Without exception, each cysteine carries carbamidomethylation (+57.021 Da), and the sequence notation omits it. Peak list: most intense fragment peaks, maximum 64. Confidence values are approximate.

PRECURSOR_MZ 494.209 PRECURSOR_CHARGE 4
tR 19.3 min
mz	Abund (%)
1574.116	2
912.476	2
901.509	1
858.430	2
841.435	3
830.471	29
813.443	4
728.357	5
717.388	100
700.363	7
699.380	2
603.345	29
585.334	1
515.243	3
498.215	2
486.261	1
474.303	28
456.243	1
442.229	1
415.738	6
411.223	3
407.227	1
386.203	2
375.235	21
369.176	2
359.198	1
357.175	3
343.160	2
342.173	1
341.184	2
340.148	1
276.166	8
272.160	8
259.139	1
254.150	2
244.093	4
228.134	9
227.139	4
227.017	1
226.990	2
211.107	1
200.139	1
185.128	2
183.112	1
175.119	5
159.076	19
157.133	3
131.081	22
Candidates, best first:
1. FFDEESEEEDNEVVTR (90%)
Molecular formula: C83H120N20O36 | Theoretical neutral mass: 1972.8174 Da | Explained intensity: 58% | Backbone bonds with an ion: 6 of 15
Labelled peaks:
175.119 → y1
244.093 → NE internal
259.139 → y2-NH3
276.166 → y2
343.160 → NEV internal
359.198 → y6++
375.235 → y3
442.229 → NEVV internal
474.303 → y4
585.334 → y5-H2O
603.345 → y5
699.380 → y6-H2O
700.363 → y6-NH3
717.388 → y6

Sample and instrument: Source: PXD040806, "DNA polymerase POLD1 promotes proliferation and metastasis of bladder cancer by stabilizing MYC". Organism: Homo sapiens. The study examines how POLD1 promotes bladder cancer by stabilizing MYC. Immunoprecipitation-mass spectrometry of Flag-POLD1 against Flag-Vector in 293T cells was used to find POLD1-interacting E3 ubiquitin ligases, identifying FBXW7. Experimental condition: strain: HEK 293T; material: cells; extract: anti-Flag immunoprecipitate. Cleaved with trypsin. Peptides were fragmented with HCD and the spectra were recorded on Orbitrap Exploris 480.